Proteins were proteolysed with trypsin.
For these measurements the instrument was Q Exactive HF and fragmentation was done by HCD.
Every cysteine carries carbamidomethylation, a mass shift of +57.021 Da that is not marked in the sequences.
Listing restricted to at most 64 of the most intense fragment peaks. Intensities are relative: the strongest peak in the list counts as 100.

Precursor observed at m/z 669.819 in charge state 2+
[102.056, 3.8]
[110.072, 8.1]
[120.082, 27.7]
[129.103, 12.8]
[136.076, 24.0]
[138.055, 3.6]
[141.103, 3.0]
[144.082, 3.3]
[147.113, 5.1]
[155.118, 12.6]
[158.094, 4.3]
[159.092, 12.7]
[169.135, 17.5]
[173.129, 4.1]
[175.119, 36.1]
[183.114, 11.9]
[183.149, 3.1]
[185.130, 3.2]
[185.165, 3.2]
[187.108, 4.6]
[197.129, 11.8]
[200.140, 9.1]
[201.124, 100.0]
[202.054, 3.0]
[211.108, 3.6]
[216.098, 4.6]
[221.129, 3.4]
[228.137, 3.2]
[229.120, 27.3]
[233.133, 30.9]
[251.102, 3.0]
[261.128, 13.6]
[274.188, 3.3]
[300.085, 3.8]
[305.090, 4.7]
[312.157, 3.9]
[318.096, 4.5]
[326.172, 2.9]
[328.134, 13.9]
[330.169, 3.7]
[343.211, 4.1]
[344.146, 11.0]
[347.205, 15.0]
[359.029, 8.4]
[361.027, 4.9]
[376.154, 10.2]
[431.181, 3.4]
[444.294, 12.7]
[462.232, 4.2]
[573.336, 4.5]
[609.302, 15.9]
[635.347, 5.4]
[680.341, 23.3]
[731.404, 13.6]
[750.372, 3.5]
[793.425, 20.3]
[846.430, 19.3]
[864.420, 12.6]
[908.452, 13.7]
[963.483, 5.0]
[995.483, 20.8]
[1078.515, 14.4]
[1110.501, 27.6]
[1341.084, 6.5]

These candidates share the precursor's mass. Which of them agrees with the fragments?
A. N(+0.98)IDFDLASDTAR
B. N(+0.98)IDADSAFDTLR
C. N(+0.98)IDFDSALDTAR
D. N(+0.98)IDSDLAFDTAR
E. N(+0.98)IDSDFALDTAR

Which one? D, N(+0.98)IDSDLAFDTAR. Matched b and y ions: 7 for A, 5 for B, 7 for C, 12 for D and 10 for E.

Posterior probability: 98%
Interpreted peaks:
175.119  y(1)
347.205  y(3)
462.232  y(4)
609.302  y(5)
680.341  y(6)
793.425  y(7)
908.452  y(8)
995.483  y(9)
1110.501  y(10)
229.120  b(2)
344.146  b(3)
431.181  b(4)
158.094  y(1)-NH3
211.108  b(2)-H2O
201.124  a(2)
185.130  LA internal
300.085  DSD-H2O internal
318.096  DSD internal
120.082  immonium F